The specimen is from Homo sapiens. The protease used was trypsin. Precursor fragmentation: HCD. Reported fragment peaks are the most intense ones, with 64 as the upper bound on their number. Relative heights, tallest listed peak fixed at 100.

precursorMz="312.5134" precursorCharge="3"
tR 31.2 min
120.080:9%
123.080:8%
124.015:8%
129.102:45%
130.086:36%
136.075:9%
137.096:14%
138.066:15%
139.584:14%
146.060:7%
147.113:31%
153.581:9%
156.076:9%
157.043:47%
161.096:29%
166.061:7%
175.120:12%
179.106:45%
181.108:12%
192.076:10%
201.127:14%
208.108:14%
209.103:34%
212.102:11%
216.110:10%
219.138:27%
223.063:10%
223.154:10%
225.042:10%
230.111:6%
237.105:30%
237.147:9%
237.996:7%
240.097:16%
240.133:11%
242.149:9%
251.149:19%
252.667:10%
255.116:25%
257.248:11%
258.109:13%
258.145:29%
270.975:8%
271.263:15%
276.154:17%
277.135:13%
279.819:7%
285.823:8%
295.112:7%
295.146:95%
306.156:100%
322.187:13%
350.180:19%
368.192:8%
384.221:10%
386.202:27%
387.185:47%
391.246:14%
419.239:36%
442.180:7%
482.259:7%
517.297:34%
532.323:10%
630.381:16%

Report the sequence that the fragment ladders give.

From precursor m/z 312.5134 and charge 3+, the neutral mass comes to 934.518 Da.

y ladder from the C-terminus, baseline water + proton = 19.018:
y1 147.113: +128.095 = K
y2 276.154: +129.041 = E
y4 517.297: +241.143 = a gap (could be L/I + Q, in either order)
y5 630.381: +113.084 = L/I
Remainder from the last y ion to MH+: 305.14 = an unresolved gap

Start at 1.007 (a proton) and follow the b series from the N-terminus:
b ion 306.156: +305.149 = an unresolved gap
b ion 419.239: +113.083 = L/I
b ion 532.323: +113.084 = L/I
Spacing between the final b ion and MH+ minus water: 385.19 = an unresolved gap

The complement of y 276.154 lies 128.06 from b 532.323: Q

These steps get as far as <gap 305.149>LLQEK, leaving the gaps open. Mass does not tell L from I, so L stands for either.

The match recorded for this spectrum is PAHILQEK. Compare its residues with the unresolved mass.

Gap 305.149 -> PAH (305.149)
Whole peptide: calculated 934.524 Da, measured 934.518.

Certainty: 0.99
Ions assigned: b3 = 306.156, y3-NH3 = 387.185, y1-H2O = 129.102, y1-NH3 = 130.086, b4 = 419.239, y4 = 517.297, y1 = 147.113, y2-H2O = 258.145, y3-H2O = 386.202, y2 = 276.154, y5 = 630.381, a4 = 391.246, int(AHI) = 322.187, b5 = 532.323, y6++ = 384.221, b3++ = 153.581